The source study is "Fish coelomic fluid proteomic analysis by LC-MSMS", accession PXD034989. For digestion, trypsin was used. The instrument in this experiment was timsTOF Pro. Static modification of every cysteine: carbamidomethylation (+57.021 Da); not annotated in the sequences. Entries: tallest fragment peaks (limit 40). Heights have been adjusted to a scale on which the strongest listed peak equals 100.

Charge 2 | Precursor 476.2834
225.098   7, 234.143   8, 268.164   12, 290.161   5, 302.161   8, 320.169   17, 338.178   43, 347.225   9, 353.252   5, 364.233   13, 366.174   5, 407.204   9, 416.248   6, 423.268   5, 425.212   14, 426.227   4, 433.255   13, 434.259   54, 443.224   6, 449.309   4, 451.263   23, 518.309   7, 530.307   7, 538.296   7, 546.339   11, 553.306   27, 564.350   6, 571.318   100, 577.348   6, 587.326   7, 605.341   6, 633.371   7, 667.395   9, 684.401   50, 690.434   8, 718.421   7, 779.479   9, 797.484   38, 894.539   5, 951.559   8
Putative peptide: GPLIHSLSK (0.99)
Mods: none
Formula: C43H74N12O12
Backbone bonds with an ion: 7 of 8
Neutral mass: 950.552 Da
Marked peaks: 225.098 is HS internal; 234.143 is y(2); 268.164 is b(3); 347.225 is y(3); 364.233 is LIH internal; 416.248 is y(4)-H2O; 425.212 is HSLS internal; 434.259 is y(4); 451.263 is LIHS internal; 518.309 is b(5); 553.306 is y(5)-H2O; 571.318 is y(5); 587.326 is b(6)-H2O; 605.341 is b(6); 684.401 is y(6); 718.421 is b(7); 779.479 is y(7)-H2O; 797.484 is y(7); 894.539 is y(8); 951.559 is parent